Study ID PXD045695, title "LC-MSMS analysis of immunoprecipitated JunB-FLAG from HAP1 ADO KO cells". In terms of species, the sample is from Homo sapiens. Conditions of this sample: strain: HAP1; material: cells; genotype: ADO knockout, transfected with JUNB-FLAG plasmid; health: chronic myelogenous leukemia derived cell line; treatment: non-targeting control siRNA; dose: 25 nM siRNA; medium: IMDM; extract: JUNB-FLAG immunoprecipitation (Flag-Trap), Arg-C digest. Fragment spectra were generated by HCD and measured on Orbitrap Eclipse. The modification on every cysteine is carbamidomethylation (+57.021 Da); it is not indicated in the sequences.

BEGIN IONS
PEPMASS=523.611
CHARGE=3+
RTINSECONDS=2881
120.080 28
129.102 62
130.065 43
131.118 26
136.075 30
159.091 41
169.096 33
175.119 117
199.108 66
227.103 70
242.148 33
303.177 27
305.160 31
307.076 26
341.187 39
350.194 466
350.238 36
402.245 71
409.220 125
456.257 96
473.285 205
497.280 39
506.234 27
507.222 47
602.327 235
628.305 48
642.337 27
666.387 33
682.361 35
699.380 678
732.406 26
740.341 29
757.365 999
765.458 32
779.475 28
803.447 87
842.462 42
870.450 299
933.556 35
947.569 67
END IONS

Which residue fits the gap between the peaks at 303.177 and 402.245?
Peak-to-peak difference 99.068; matches valine (V), residue mass 99.068.

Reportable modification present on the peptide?
Nope.

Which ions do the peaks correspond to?
175.119 = y1 +R, 303.177 = y2 +Q, 402.245 = y3 +V, 473.285 = y4 +A, 602.327 = y5 +E, 699.380 = y6 +P, 350.194 = y6 2+, 456.257 = b4, 642.337 = b5 +W, 757.365 = b6 +D, 870.450 = b7 +L, 341.187 = y6-H2O 2+, 740.341 = b6-NH3, 199.108 = internal PE-CO, 227.103 = internal PE, 159.091 = immonium W

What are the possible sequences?
RLGEWDLPEAVQR, 99%